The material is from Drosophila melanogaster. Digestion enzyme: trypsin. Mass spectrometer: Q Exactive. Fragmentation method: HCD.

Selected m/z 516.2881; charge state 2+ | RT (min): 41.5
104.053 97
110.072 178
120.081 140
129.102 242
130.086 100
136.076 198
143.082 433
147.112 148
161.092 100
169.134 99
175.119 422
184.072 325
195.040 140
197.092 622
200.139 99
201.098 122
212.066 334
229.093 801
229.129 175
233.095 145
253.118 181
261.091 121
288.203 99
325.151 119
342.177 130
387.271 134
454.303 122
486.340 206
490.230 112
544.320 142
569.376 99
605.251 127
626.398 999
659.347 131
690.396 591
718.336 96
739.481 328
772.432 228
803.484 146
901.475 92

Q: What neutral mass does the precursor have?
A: 1030.562 Da, i.e. (m/z − 1.00728) × 2.

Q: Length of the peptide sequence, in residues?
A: Residues: 9.

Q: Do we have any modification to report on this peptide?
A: Yes. To report: oxidation on M5.

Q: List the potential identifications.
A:
1. NNIGM[Oxidation]VVIR (confidence 0.99)

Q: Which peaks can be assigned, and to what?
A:
mz,ion
175.119,y1
288.203,y2
387.271,y3
486.340,y4
690.396,y6
803.484,y7
229.093,b2
342.177,b3
569.376,y5-64
626.398,y6-64
739.481,y7-64
212.066,b2-17
325.151,b3-17
201.098,a2
104.053,immonium M

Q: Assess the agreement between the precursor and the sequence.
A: Compared with the calculated m/z (516.2870), the error amounts to +2.2 ppm.

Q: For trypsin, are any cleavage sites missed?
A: Missed sites: 0.

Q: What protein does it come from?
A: Probable small nuclear ribonucleoprotein G (SNRPG, Q9VXE0), residues 55 to 63.

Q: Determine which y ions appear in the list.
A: y1, y2, y3, y4, y6 and y7.